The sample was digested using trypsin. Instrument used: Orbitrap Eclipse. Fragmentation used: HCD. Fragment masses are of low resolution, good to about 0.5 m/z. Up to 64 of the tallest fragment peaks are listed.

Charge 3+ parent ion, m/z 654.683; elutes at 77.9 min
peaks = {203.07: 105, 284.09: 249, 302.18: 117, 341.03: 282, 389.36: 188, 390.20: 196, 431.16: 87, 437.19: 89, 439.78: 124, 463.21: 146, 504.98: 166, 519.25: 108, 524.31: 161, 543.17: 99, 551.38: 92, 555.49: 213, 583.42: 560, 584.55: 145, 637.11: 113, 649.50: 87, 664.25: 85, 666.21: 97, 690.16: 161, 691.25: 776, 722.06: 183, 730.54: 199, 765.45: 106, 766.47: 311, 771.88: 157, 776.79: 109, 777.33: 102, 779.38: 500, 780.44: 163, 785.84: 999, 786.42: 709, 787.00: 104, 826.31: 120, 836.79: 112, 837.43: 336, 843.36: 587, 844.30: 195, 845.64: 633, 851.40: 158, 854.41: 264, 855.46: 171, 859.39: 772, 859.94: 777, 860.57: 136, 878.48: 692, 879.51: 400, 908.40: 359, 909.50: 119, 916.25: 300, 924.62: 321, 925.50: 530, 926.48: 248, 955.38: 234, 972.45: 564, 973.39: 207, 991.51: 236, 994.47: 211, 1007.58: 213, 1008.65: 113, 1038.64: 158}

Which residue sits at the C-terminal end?
That is lysine (K).

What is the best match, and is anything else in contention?
- RIITVPPFLAYGEEGDGK, probability 99%

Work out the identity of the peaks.
y7 691.25, y8 854.41, y9 925.50, y9(2+) 463.21, y10 1038.64, b5 583.42, b6(2+) 341.03, b7(2+) 389.36, b8 924.62, y3-NH3 302.18, b17(2+) or y9-NH3 908.40, b5 13C 584.55, y8 13C 855.46, y9 13C 926.48